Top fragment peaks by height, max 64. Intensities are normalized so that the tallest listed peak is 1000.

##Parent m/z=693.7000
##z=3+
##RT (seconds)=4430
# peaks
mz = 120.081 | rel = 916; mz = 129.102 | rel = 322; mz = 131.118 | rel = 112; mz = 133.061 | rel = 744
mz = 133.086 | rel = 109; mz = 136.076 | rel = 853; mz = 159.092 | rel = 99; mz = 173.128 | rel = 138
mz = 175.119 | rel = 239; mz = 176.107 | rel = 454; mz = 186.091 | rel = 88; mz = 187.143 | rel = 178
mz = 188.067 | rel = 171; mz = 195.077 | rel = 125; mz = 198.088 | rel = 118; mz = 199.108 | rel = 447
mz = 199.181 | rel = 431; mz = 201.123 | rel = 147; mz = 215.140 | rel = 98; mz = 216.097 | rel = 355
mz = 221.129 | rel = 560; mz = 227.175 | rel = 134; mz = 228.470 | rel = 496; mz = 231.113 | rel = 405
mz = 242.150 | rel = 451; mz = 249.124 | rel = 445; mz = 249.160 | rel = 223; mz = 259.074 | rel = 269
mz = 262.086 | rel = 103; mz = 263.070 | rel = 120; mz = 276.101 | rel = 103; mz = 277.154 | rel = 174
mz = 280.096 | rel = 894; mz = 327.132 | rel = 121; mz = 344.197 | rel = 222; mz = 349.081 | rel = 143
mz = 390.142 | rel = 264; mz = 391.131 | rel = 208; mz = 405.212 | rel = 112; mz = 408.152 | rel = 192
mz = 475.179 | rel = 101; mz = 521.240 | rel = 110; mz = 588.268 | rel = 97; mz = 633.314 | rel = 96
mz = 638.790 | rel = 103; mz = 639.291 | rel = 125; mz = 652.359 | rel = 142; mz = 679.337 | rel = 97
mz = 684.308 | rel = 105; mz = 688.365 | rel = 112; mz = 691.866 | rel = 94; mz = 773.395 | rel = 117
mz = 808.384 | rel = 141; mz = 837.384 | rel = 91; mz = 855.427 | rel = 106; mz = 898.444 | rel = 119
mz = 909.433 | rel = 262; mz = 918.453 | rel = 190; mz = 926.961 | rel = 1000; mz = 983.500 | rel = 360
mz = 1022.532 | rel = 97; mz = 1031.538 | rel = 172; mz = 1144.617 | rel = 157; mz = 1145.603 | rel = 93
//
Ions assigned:
175.119: y1 +R
652.359: y5
1022.532: y9
691.866: y12^2+ +GFR
773.395: y13^2+ +Y
898.444: y15^2+ +SY
926.961: y16^2+ +G
983.500: y17^2+ +L
227.175: b2 +IL
918.453: y16-NH3^2+
679.337: b6-H2O
199.181: a2
120.081: immonium F
136.076: immonium Y
159.092: immonium W
Possible identities:
#1 ILGSYYGFRGEALPPWPR | 90%
PTMs: none
Error: +2.1 ppm
Share of listed intensity explained: 31%
Backbone bonds with an ion: 8 of 17
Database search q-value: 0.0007
From protein: Mitochondrial coenzyme A transporter SLC25A42 (SLC25A42, Q86VD7)
Stretches of unproven order: S4-Y5, G7-R9, G10-L13, P14-P17

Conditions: Organism: Homo sapiens. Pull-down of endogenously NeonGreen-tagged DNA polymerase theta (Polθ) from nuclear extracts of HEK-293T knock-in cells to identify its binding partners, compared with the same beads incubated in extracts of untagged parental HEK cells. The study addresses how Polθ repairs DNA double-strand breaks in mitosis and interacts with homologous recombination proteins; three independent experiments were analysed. Conditions of this sample: strain: HEK-293T; material: nuclear extract; extract: mNeonGreen-Trap immunoprecipitation. Proteins were cut into peptides with trypsin. For these measurements the instrument was Orbitrap Exploris 480 and fragmentation was done by HCD.